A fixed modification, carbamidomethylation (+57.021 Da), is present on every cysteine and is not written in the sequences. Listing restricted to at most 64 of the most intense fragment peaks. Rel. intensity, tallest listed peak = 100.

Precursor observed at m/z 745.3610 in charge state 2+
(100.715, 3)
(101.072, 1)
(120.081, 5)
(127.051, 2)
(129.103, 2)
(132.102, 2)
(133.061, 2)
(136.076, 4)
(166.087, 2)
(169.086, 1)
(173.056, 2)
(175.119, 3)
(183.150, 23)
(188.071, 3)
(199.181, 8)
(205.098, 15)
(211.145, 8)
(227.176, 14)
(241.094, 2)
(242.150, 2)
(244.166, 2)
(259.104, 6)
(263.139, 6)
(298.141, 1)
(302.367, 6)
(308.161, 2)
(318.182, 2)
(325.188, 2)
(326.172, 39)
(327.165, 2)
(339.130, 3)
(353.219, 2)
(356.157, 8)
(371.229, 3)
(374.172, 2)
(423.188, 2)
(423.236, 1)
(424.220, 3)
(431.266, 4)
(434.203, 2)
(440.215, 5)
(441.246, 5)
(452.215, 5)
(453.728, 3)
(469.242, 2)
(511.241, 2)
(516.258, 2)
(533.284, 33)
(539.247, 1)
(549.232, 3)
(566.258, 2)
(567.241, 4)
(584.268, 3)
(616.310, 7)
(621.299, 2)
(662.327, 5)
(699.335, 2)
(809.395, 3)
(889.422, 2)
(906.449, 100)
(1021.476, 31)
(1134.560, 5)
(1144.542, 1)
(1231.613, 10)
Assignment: GSNPIDPFEPFNR 0.99
Mods: none; Chemical formula: C67H96N18O21; Theoretical neutral mass: 1488.6997 Da; Precursor mass error: +5.2 ppm; Bonds covered: 8 of 12; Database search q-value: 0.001; Stretches of unproven order: G1-N3, P10-N12
Fragment ions: y1+ +R = 175.119, y4+ +PFN = 533.284, y5+ +E = 662.327, y6+ +F = 809.395, y7+ +P = 906.449, y7++ = 453.728, y8+ +D = 1021.476, y8++ = 511.241, y9+ +I = 1134.560, y10+ +P = 1231.613, y10++ = 616.310, b3+ +GSN = 259.104, b4+ +P = 356.157, b5+ +I = 469.242, b6+ +D = 584.268, y4-NH3+ = 516.258, y7-NH3+ = 889.422, b2-H2O+ = 127.051, b3-H2O+ = 241.094, b4-NH3+ = 339.130, b5-NH3+ = 452.215, b6-H2O+ = 566.258, b6-NH3+ = 567.241, a5+ = 441.246, int(PI-CO) = 183.150, int(PI) = 211.145, int(NPI) = 325.188, int(PID) = 326.172, int(PFE) = 374.172, int(NPID) = 440.215, int(PIDPFE) = 699.335, imm F = 120.081

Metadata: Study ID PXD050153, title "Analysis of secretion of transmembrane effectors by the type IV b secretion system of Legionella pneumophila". The sample was sourced from Legionella pneumophila. Proteins were digested with trypsin. For these measurements the instrument was Q Exactive and fragmentation was done by HCD.